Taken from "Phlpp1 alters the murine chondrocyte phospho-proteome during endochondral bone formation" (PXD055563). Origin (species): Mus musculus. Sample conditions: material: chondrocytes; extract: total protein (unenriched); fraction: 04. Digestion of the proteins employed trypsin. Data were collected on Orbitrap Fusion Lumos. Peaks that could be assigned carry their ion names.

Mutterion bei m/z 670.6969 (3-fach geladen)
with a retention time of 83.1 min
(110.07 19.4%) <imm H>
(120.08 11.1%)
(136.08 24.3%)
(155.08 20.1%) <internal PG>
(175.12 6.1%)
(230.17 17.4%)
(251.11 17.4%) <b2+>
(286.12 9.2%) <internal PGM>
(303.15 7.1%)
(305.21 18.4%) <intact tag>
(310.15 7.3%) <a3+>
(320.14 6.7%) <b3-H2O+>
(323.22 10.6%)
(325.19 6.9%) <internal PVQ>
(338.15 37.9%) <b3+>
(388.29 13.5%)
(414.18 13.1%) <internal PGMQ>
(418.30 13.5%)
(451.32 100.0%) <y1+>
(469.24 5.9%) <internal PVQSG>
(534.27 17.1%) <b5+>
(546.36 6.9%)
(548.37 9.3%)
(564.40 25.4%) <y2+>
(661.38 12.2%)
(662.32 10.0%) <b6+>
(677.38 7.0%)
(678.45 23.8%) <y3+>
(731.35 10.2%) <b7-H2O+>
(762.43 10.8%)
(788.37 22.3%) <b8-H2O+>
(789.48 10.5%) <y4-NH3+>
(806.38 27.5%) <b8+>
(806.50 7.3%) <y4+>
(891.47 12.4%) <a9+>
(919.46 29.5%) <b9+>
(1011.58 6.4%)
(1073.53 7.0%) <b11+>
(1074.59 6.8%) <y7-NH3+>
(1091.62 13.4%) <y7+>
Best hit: (+42.01)-AHSPVQSGLPGMQNLK(+304.21) (prob. 0.99)
Mods: acetylation on the N-terminus and a TMTpro tag on K16 | Chemical formula: C81[13C]7H145N23[15N]2O26S | Calculated monoisotopic mass: 2009.0689 Da | Intensity explained: 76% | Backbone bonds with an ion: 11 of 15 | Source protein: Serine/threonine-protein kinase 24 (Stk24, Q99KH8) | Location: 2-17 | Organism: Mus musculus | Observed mass: 2009.069 Da | Residues the ladder does not order: A1-H2, P4-V5, S7-G8, P10-G11